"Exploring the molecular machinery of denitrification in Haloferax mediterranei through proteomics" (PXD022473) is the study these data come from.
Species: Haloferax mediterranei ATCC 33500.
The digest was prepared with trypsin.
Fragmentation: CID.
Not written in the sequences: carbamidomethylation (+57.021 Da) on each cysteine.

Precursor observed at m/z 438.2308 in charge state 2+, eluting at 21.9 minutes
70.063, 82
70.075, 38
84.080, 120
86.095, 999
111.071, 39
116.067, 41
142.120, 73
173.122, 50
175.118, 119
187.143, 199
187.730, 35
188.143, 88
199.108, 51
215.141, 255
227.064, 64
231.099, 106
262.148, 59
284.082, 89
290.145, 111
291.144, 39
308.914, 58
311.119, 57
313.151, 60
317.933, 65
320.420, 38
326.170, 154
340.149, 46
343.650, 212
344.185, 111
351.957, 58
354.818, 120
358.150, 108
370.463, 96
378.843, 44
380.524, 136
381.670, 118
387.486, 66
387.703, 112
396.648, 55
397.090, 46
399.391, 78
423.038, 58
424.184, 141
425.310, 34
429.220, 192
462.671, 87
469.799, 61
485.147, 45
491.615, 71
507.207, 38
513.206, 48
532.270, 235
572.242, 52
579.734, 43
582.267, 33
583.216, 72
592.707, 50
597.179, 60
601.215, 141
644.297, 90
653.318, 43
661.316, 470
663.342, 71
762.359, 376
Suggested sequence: ITELEDR
Estimated confidence: 0.98
Calculated mass: 874.4396 Da
Backbone bonds with an ion: 5 of 6
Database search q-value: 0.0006
Source protein: Actinobacteria/chloroflexi VLRF1 release factor domain-containing protein (HFX_2662, I3R7Y0)
Precursor neutral mass: 874.447 Da
Stretches of unproven order: L4-E5
Peak assignments: y1+ (175.118); y2+ (290.145); y4+ (532.270); y5+ (661.316); y6+ (762.359); b2+ (215.141); b3+ (344.185); b3-H2O+ (326.170); a2+ (187.143); prec-H2O++ (429.220); internal TE (231.099); imm. L/I (86.095)